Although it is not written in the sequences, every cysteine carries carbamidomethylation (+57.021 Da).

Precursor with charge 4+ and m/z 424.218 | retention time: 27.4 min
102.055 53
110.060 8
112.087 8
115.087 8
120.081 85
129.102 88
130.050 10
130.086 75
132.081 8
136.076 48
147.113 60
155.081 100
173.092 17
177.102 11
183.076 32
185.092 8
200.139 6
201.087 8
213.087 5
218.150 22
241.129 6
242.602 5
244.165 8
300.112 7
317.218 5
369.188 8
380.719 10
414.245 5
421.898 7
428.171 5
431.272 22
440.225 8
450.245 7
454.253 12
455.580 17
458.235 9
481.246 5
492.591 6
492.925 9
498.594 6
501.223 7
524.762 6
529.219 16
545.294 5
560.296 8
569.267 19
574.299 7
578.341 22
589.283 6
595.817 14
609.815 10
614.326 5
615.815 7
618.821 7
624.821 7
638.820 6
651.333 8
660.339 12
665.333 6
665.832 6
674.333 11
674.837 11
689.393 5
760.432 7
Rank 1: EAETRAEFAERSVAK
Confidence: very high, 99%
Bond coverage: 9 of 14
Annotated peaks: {"a1": 102.055, "imm(R-NH3)": 112.087, "imm(F)": 120.081, "y1-H2O": 129.102, "y1-NH3": 130.086, "y1": 147.113, "a2": 173.092, "b2-H2O": 183.076, "y2-H2O": 200.139, "b2": 201.087, "y2": 218.150, "y3": 317.218, "y7(2+)": 380.719, "int(RSVA)": 414.245, "y11(3+)": 421.898, "y8(2+)": 454.253, "y12(3+)": 455.580, "int(AETR)": 458.235, "y13(3+)": 498.594, "b5-H2O": 569.267, "y6": 689.393, "y7": 760.432}

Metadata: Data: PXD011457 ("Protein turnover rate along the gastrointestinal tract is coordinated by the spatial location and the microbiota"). The sample was sourced from Mus musculus. Experimental condition: fraction: SAX fraction pH 11. Peptides were produced with trypsin as the protease. The fragments were produced by HCD.